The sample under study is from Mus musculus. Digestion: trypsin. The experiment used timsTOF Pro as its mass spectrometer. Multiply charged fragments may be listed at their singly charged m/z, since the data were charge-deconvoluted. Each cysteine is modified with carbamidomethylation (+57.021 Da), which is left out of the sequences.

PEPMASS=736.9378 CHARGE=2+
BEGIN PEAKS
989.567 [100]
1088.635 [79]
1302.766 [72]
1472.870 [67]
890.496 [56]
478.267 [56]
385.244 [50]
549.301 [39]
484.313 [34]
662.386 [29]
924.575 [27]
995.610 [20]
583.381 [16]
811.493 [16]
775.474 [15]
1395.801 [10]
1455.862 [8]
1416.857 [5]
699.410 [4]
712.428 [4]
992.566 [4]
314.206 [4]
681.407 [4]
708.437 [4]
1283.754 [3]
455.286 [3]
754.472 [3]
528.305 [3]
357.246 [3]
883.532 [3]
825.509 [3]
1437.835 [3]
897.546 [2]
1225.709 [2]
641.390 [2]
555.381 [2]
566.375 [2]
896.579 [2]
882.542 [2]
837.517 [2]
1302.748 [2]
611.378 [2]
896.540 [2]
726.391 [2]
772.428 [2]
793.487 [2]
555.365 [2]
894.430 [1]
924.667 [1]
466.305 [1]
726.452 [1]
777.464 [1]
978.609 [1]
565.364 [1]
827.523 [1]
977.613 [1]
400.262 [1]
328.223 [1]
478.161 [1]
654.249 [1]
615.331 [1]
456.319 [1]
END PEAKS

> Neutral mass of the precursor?
In daltons, 1471.861, from (m/z − 1.00728) × 2.

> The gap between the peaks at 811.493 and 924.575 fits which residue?
The observed gap, 113.082, agrees with the residue mass of leucine or isoleucine (L/I), 113.084.

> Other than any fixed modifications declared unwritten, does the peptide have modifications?
Yes, report hydroxyisobutyrylation on K3.

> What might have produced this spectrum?
GIK[hydroxyisobutyryl]VVDLLAPYAK
Confidence: 90%

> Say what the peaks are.
mz,ion
478.267,y4
549.301,y5
662.386,y6
775.474,y7
890.496,y8
989.567,y9
1088.635,y10
1302.766,y11
385.244,b3
484.313,b4
583.381,b5
811.493,b7
924.575,b8
995.610,b9
466.305,b4-H2O
793.487,b7-H2O
357.246,a3
456.319,a4
896.579,a8
1472.870,precursor
314.206,int K[hydroxyisobutyryl]V
328.223,int IK[hydroxyisobutyryl]
528.305,int K[hydroxyisobutyryl]VVD

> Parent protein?
ATP synthase F(1) complex catalytic subunit beta, mitochondrial (Atp5f1b, P56480), residues 186 to 198.

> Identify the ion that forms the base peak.
The peak at m/z 989.567 comes from y9, that is, the last 9 residues (VDLLAPYAK), charge 1+.

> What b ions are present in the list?
b3, b4, b5, b7, b8 and b9.

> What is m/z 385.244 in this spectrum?
Ion b3 is the peak at m/z 385.244: the first 3 residues (GIK), charge 1+.